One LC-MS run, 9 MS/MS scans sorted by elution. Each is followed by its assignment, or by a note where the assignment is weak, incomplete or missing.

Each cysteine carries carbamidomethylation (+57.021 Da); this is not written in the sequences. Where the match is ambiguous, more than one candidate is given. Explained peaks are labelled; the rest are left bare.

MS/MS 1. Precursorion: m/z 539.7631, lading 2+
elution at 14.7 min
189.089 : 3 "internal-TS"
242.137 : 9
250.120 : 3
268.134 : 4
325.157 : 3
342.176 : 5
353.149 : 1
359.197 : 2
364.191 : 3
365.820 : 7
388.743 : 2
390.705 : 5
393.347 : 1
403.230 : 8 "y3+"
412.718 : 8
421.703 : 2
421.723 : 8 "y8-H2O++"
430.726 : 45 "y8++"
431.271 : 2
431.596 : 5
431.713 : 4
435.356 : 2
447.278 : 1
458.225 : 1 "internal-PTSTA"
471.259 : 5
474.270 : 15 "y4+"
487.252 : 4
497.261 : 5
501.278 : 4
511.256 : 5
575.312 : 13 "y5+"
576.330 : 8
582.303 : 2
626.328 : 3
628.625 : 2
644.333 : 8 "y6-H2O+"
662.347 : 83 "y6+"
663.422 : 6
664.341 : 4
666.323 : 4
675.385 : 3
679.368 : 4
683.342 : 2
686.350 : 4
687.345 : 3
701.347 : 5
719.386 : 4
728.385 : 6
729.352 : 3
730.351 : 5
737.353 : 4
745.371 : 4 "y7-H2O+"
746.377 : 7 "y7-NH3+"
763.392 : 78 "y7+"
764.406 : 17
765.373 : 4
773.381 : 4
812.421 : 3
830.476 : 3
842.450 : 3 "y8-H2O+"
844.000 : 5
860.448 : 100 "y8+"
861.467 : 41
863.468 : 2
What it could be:
1) SMPTSTALDR (confident)
Mass error: -0.8 ppm; Intensity explained: 60%; Backbone bonds with an ion: 6 of 9; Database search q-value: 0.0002; Precursor neutral mass: 1077.512 Da; Order not fixed by the main ion series: S1-M2, L8-R10

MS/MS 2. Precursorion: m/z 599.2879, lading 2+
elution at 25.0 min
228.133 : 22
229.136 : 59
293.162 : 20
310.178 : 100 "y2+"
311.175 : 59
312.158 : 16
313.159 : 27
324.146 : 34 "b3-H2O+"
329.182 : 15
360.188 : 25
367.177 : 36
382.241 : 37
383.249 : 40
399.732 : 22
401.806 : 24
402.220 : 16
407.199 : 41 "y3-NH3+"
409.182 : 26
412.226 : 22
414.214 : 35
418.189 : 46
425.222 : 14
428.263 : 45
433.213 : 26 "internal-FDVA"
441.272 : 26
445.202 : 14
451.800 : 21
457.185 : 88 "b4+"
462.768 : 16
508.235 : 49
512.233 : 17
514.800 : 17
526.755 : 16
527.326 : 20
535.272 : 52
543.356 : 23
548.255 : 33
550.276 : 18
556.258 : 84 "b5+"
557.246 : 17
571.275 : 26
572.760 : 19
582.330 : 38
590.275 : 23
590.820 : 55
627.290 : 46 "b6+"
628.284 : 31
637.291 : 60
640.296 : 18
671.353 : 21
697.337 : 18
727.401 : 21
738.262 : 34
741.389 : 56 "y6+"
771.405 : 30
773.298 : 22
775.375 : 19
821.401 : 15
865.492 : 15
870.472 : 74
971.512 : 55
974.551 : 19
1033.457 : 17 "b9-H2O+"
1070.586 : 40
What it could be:
1) HGFDVAFNYK (probable)
Mass error: -0.2 ppm; Intensity explained: 24%; Backbone bonds with an ion: 4 of 9; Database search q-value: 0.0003; Precursor neutral mass: 1196.561 Da; Order not fixed by the main ion series: H1-D4, F7-N8, Y9-K10

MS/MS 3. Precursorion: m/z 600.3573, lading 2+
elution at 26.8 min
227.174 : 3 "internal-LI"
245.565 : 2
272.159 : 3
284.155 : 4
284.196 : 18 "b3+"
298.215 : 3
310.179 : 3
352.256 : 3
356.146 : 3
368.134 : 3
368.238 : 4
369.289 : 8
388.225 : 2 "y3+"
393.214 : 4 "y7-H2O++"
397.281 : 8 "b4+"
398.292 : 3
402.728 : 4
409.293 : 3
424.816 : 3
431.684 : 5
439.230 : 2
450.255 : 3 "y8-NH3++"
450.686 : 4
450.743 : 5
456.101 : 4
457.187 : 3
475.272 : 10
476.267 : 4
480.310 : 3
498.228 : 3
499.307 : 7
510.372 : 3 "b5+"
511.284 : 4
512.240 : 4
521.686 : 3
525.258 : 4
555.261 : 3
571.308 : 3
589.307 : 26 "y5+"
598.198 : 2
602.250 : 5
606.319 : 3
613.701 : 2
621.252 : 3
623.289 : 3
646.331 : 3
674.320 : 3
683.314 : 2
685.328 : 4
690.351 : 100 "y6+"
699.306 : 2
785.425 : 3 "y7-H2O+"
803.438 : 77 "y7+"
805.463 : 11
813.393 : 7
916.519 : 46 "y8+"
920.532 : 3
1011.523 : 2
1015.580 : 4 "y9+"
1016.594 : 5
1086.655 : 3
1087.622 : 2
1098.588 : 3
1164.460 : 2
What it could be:
1) LAVLITNSNVR (confident)
Mass error: -2.8 ppm; Intensity explained: 61%; Backbone bonds with an ion: 6 of 10; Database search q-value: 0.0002; Precursor neutral mass: 1198.700 Da; Order not fixed by the main ion series: L1-A2, N7-S8, N9-R11

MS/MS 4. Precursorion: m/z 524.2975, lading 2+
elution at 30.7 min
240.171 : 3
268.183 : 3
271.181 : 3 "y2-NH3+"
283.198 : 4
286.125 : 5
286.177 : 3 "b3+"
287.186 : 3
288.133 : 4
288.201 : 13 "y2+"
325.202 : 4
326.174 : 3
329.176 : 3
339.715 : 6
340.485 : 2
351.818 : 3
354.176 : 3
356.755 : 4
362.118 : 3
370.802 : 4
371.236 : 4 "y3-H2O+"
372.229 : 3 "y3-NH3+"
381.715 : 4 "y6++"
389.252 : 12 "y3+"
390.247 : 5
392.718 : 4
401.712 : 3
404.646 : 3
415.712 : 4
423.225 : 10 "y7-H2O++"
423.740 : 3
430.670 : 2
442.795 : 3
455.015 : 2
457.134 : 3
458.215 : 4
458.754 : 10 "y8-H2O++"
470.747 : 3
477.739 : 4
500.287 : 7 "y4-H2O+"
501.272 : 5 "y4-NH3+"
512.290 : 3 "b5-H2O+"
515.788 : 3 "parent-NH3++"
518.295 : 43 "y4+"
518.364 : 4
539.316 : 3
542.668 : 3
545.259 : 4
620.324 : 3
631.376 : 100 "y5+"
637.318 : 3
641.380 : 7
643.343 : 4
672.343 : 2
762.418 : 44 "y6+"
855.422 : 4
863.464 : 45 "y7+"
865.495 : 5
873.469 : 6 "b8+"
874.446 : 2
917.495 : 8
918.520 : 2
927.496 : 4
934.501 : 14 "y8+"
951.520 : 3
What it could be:
1) LATMLETLR (confident)
Mass error: +1.0 ppm; Intensity explained: 68%; Backbone bonds with an ion: 8 of 8; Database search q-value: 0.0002; Precursor neutral mass: 1046.580 Da; Order not fixed by the main ion series: none

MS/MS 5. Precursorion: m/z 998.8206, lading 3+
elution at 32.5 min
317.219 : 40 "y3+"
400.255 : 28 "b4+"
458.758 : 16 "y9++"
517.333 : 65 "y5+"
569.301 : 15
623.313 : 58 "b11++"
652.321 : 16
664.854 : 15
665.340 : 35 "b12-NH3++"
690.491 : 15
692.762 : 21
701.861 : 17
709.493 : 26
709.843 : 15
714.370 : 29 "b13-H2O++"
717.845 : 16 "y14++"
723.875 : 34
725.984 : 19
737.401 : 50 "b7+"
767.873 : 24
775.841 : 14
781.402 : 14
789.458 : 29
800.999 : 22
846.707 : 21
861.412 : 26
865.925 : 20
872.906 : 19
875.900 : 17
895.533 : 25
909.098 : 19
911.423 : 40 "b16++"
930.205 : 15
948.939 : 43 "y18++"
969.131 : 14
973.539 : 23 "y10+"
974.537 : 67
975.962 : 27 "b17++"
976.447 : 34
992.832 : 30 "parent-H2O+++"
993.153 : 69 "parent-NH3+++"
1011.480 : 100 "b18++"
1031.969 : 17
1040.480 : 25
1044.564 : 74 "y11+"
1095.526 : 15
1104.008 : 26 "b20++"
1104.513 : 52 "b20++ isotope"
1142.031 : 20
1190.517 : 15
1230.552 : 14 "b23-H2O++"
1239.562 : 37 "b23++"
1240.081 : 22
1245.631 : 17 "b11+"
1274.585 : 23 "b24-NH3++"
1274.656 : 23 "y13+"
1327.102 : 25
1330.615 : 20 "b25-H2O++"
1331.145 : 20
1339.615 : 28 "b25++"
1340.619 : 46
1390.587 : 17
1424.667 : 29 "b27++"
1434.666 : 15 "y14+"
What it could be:
1) TGLKAHEPTYFTVDCTEAGQGDVSIGIK (confident)
Mass error: -1.4 ppm; Intensity explained: 56%; Backbone bonds with an ion: 14 of 27; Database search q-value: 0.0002; Precursor neutral mass: 2993.440 Da; Order not fixed by the main ion series: T1-K4, A5-E7, P8-Y10, T12-D14, G21-V23, S24-I25, G26-I27

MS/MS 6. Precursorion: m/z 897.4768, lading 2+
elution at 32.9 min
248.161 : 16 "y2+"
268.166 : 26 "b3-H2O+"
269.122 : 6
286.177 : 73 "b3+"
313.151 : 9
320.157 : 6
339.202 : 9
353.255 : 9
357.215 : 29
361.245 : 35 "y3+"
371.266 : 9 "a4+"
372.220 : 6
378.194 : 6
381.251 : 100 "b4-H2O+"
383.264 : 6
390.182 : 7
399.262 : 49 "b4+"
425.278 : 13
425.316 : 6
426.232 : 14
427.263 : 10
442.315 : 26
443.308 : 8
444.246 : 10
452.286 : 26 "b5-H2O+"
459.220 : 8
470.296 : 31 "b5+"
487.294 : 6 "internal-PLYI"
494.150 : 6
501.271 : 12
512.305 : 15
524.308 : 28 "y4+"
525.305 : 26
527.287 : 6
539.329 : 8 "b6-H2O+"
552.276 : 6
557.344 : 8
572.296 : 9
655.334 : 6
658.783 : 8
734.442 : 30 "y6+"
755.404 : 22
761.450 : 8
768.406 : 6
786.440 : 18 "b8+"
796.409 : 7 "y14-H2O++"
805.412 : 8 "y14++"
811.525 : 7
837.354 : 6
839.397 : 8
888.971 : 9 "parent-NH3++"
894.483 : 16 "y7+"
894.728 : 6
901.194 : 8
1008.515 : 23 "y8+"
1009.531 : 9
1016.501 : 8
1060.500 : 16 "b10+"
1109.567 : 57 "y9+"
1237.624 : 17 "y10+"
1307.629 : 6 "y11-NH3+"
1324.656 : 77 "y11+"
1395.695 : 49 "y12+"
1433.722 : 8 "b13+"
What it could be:
1) AITIASQTNCPLYITK (confident)
Mass error: -0.2 ppm; Intensity explained: 66%; Backbone bonds with an ion: 12 of 15; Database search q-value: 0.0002; Precursor neutral mass: 1792.939 Da; Order not fixed by the main ion series: A1-I2, P11-L12, T15-K16

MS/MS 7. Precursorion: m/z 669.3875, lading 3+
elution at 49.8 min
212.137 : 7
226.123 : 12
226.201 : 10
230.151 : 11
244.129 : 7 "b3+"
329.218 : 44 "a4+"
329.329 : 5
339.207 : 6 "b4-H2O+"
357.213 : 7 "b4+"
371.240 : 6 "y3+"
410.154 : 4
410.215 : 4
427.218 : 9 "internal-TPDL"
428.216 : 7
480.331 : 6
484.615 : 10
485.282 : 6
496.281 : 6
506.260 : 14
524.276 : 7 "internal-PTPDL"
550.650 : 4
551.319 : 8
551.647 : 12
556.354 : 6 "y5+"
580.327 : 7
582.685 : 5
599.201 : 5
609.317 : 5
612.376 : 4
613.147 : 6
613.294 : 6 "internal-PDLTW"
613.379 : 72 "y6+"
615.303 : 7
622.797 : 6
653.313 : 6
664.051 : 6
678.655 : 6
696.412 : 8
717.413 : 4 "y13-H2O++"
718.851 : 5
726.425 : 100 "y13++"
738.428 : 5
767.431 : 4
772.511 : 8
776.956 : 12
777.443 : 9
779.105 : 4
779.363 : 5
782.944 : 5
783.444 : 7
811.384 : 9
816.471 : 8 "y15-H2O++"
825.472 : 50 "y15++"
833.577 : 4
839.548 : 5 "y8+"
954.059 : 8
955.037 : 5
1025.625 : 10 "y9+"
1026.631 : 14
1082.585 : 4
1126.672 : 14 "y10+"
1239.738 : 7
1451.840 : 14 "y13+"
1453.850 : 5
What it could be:
1) VSGLPTPDLTWLLGGKPVR (confident)
Mass error: +2.3 ppm; Intensity explained: 54%; Backbone bonds with an ion: 9 of 18; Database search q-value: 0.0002; Precursor neutral mass: 2005.141 Da; Order not fixed by the main ion series: V1-G3, P5-T6, P7-L9, G15-K16, P17-R19

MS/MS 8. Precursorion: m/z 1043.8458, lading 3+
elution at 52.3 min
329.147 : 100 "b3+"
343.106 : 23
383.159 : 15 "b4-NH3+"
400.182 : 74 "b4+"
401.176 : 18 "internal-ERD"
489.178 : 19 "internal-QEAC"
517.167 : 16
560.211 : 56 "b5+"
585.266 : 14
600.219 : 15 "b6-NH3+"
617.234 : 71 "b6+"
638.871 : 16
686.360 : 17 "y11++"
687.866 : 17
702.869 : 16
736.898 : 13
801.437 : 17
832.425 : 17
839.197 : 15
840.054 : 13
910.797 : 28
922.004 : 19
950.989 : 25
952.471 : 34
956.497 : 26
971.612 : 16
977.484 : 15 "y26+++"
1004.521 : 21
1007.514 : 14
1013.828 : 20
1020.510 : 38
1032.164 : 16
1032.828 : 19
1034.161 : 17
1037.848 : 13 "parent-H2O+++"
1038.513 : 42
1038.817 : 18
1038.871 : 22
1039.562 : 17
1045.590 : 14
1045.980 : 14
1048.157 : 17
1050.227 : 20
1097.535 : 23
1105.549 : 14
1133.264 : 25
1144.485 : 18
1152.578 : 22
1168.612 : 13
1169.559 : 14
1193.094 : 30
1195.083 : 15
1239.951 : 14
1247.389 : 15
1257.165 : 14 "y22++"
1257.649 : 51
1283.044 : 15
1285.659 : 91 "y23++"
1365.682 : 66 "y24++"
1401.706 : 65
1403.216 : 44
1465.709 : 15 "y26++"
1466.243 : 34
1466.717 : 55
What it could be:
1) AQEACGPLEMDSALSVVQNLERDLQEVK (possible)
Precursor neutral mass: 3128.516 Da

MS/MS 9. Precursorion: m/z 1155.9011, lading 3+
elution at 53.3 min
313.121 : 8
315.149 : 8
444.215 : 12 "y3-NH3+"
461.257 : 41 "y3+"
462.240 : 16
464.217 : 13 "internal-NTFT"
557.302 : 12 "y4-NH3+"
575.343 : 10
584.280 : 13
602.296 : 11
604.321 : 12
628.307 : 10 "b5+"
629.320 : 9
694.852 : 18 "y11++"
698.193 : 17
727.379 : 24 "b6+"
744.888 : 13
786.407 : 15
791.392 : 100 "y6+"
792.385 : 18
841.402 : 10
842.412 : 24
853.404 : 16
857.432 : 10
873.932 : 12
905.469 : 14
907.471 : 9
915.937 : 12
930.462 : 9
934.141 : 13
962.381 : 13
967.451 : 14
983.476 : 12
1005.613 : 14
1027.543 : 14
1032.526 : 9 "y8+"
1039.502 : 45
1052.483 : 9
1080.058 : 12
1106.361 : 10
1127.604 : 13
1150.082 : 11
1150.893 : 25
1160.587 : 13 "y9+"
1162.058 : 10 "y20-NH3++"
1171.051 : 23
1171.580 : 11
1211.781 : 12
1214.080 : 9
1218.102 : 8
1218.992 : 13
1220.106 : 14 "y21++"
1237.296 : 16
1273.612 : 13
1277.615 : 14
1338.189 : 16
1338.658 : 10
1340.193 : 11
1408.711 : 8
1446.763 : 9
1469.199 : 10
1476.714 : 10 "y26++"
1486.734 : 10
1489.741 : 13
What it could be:
1) IWDVNVNSVVNTFTMGSNVLDQQLGCLWQK (probable)
Mass error: -1.2 ppm; Intensity explained: 30%; Backbone bonds with an ion: 9 of 29; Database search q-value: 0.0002; Precursor neutral mass: 3464.681 Da; Order not fixed by the main ion series: I1-V4, N7-V9, V10-V19, L20-D21, Q23-L24, G25-L27, W28-K30

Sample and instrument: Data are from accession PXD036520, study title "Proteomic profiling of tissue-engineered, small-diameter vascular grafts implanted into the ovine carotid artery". The biological source of the sample is Ovis aries. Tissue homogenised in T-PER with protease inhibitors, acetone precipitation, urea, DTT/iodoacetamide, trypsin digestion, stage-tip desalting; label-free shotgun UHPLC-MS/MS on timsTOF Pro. The peptides result from digestion with trypsin. The measurements were made on timsTOF Pro.